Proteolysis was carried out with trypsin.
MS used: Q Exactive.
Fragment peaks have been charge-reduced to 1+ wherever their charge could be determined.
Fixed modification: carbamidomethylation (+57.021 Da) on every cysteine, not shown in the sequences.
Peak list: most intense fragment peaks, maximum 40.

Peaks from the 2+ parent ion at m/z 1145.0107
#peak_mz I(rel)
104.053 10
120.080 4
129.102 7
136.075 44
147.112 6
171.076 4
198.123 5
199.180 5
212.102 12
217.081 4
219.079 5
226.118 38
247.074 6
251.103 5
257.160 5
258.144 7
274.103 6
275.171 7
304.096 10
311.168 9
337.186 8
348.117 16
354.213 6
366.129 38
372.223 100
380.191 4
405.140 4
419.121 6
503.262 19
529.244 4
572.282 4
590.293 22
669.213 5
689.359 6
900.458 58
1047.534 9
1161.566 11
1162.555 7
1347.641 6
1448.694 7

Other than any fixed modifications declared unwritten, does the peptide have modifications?
No, nothing to report.

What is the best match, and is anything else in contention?
YSDMGDTATSVNFPNVSMPQK
Probability correct: 0.99

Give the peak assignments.
104.053,imm. M
120.080,imm. F
129.102,y1-H2O
136.075,imm. Y
147.112,y1
198.123,int. PQ-CO
212.102,int. PN
217.081,int. DT
219.079,int. SM
226.118,int. PQ
247.074,int. DM
251.103,b2
257.160,y2-H2O
258.144,y2-NH3
274.103,int. GDT
275.171,y2
304.096,int. DMG
311.168,int. PNV
348.117,b3-H2O
354.213,y3-H2O
366.129,b3
372.223,y3
405.140,int. MGDT
419.121,int. DMGD
503.262,y4
529.244,int. PNVSM
572.282,y5-H2O
590.293,y5
669.213,b6
689.359,y6
900.458,y8
1047.534,y9
1161.566,y10
1448.694,y13

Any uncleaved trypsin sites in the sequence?
Zero missed sites.

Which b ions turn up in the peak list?
b2, b3 and b6.

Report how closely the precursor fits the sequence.
m/z (calc) = 1145.0117; error = -0.9 ppm.

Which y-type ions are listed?
y1, y2, y3, y4, y5, y6, y8, y9, y10 and y13.